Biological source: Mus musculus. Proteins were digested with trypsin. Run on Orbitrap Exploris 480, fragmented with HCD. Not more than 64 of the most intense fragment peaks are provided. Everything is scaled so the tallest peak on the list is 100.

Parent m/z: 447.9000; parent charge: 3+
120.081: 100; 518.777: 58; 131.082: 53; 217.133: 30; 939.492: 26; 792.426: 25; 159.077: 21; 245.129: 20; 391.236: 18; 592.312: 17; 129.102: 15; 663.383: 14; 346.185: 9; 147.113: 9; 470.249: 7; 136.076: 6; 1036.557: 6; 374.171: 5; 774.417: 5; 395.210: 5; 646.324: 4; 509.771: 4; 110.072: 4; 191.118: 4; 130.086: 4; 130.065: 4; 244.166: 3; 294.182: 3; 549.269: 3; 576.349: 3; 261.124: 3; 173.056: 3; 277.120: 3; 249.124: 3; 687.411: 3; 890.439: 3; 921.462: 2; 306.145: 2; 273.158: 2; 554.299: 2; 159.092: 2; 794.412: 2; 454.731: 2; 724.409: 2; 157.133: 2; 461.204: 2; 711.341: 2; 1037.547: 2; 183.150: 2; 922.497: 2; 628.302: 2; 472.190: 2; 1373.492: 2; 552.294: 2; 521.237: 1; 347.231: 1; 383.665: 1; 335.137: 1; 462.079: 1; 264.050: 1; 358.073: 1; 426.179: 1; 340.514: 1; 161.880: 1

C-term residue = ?
Residue: lysine (K).

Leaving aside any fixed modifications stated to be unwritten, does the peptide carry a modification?
Negative.

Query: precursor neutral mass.
1340.678 Da. Working: subtract the proton mass 1.00728 from the m/z, then multiply by 3.

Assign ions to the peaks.
147.113 is y1, 294.182 is y2, 391.236 is y3, 576.349 is y5, 663.383 is y6, 792.426 is y7, 939.492 is y8, 470.249 is y8++, 1036.557 is y9, 518.777 is y9++, 346.185 is y9+++, 592.312 is y10++, 395.210 is y10+++, 159.077 is b2, 306.145 is b3, 129.102 is y1-H2O, 130.086 is y1-NH3, 774.417 is y7-H2O, 509.771 is y9-H2O++, 131.082 is a2, 217.133 is int FP-CO, 245.129 is int FP, 249.124 is int FE-CO, 273.158 is int SGK, 277.120 is int FE, 374.171 is int PFE, 461.204 is int PFES, 521.237 is int FPFE, 646.324 is int PFESGK, 120.081 is imm. F

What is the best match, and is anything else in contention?
SAFPFESGKPFK - 99%